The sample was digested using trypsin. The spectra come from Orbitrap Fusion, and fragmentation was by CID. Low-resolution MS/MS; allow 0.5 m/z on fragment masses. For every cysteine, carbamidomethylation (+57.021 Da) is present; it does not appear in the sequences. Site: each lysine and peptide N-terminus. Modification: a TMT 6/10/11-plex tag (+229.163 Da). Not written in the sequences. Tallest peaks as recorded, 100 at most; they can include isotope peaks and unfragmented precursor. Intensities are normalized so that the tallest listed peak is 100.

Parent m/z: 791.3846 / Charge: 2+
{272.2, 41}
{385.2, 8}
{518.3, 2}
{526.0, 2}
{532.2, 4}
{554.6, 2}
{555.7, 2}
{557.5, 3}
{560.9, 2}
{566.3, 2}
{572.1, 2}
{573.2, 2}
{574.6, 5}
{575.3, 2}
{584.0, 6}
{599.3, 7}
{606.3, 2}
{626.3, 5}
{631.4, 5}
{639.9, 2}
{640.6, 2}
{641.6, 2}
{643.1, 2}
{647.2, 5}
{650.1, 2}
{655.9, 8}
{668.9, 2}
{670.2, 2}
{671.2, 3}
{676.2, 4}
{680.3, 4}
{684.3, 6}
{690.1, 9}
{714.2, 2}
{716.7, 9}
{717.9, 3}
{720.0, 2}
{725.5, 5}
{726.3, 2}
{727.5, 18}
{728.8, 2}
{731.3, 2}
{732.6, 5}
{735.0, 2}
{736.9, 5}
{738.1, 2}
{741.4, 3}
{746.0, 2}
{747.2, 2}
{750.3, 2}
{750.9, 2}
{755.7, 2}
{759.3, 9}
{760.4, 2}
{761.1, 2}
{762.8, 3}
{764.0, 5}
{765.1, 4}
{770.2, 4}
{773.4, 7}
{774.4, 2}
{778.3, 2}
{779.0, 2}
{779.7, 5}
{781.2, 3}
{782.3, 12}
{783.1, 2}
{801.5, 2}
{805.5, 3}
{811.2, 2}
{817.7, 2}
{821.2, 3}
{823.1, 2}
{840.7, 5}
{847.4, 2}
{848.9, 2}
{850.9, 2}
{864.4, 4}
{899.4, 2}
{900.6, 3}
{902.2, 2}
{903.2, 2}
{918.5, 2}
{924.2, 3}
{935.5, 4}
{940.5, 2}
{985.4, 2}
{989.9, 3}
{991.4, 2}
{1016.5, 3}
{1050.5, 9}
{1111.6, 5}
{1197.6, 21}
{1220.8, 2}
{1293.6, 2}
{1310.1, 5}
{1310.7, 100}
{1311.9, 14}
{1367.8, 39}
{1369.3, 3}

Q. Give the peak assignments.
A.
272.2 → y3
385.2 → y4
606.3 → b3
782.3 → precursor-H2O²⁺
935.5 → b6
1050.5 → b7
1197.6 → b8
1293.6 → b9-NH3
1310.7 → b9
1311.9 → b9 iso1
1367.8 → b10

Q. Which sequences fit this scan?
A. MMNNTNDFIGPV (secure, 99%)

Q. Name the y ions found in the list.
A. y3 and y4.

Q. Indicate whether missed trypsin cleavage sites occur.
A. No.

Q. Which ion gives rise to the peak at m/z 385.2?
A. The peak at m/z 385.2 comes from y4, that is, the last 4 residues (IGPV), charge 1+.

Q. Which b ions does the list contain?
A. b3, b6, b7, b8, b9 and b10.